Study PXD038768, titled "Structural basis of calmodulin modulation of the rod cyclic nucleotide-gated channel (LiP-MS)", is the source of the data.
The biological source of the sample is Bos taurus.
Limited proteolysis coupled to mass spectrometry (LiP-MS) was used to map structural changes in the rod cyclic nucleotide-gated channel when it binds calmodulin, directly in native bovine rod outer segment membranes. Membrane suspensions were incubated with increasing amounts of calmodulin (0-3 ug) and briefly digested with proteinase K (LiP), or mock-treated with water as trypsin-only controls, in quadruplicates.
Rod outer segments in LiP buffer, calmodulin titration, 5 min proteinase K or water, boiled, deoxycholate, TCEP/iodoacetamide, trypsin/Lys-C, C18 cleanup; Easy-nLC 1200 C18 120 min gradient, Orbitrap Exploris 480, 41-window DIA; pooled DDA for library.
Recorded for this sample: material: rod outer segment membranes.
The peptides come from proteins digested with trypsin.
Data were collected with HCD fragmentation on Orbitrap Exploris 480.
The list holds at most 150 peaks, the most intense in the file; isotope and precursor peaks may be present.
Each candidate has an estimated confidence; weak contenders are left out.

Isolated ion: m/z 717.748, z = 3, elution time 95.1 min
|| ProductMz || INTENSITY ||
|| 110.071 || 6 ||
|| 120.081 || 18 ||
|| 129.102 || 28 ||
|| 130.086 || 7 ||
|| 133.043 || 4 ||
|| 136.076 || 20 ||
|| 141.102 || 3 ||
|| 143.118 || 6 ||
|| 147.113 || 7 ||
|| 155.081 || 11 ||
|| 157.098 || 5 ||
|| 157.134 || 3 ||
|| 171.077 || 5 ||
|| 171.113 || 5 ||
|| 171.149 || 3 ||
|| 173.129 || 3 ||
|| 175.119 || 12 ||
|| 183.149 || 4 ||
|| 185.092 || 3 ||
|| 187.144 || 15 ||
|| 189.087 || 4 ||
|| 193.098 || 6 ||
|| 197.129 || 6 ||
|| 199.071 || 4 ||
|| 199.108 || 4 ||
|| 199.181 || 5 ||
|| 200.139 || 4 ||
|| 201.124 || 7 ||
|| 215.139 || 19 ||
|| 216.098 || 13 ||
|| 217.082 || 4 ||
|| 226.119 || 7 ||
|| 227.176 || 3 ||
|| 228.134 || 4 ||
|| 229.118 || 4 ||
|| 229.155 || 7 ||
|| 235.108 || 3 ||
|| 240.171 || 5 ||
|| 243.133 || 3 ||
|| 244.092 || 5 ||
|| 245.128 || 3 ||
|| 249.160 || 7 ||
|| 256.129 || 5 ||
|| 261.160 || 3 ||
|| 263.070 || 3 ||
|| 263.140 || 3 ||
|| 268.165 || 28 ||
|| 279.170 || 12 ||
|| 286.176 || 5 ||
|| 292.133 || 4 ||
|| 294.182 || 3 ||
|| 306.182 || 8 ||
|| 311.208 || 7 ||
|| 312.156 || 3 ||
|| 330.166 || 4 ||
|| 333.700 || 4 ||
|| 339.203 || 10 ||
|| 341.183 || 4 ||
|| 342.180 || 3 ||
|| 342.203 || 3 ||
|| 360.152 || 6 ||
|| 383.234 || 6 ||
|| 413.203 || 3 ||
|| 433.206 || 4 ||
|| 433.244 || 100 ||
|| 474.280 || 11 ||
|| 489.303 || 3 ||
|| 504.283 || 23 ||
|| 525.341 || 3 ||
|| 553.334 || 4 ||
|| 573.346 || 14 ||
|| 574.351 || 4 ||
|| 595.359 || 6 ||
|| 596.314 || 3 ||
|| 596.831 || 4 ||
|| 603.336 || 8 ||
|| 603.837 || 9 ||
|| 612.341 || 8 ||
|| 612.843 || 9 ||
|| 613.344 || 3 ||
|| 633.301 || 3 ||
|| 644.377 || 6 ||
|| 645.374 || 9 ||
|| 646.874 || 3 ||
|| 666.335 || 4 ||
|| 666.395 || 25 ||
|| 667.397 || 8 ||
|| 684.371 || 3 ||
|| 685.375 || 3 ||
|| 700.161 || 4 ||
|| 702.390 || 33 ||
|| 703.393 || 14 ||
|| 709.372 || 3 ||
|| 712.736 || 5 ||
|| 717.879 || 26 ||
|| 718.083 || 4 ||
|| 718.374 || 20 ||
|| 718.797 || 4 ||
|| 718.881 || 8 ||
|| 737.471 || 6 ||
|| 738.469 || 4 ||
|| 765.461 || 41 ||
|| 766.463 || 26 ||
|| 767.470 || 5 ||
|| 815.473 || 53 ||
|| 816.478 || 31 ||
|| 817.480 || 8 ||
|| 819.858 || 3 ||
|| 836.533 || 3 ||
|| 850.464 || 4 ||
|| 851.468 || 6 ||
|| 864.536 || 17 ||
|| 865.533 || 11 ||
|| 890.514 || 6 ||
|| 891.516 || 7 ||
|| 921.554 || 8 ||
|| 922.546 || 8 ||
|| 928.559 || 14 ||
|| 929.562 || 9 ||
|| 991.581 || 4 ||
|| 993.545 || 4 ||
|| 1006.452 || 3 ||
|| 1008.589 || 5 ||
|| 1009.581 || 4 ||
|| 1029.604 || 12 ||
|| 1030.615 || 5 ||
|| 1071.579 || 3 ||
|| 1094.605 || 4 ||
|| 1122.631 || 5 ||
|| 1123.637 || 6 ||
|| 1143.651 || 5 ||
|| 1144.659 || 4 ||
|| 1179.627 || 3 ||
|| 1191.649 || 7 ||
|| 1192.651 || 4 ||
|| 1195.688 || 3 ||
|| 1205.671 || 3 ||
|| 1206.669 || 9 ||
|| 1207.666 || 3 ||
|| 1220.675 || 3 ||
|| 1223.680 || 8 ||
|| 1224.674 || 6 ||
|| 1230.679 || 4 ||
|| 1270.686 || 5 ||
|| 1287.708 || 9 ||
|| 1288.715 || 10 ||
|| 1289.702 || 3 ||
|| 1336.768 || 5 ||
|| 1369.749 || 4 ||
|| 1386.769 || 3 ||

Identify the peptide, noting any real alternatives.
DRLPLAVVGSNTIIEVNGKR - confident, 98%

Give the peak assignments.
[(815.473, "y7"), (765.461, "b7"), (702.390, "y6"), (816.478, "y7+i"), (766.463, "b7+i"), (666.395, "b6"), (864.536, "b8"), (573.346, "y5"), (928.559, "y8"), (703.393, "y6+i"), (175.119, "y1"), (1029.604, "y9"), (865.533, "b8+i"), (474.280, "y4"), (1288.715, "y12+i"), (603.837, "b12-NH3²⁺"), (929.562, "y8+i"), (1287.708, "y12"), (612.843, "b12²⁺+i"), (1206.669, "b12-NH3"), (817.480, "y7+2i"), (603.336, "b12-H2O²⁺"), (667.397, "b6+i"), (1223.680, "b12"), (921.554, "b9"), (612.341, "b12²⁺"), (383.234, "b7²⁺"), (360.152, "internal GSNT"), (737.471, "a7"), (1224.674, "b12+i"), (595.359, "b5"), (1123.637, "b11+i"), (1122.631, "b11"), (1030.615, "y9+i"), (1143.651, "y10"), (767.470, "b7+2i"), (1270.686, "y12-NH3"), (1008.589, "b10"), (1336.768, "b13"), (738.469, "a7+i"), (574.351, "y5+i"), (1230.679, "y11"), (1369.749, "y13-NH3"), (333.700, "b6²⁺"), (1144.659, "y10+i"), (836.533, "a8"), (1205.671, "b12-H2O"), (684.371, "y6-H2O"), (1207.666, "b12-NH3+i"), (1195.688, "a12"), (613.344, "b12²⁺+2i"), (342.203, "internal IEV"), (685.375, "y6-H2O+i"), (1386.769, "y13")]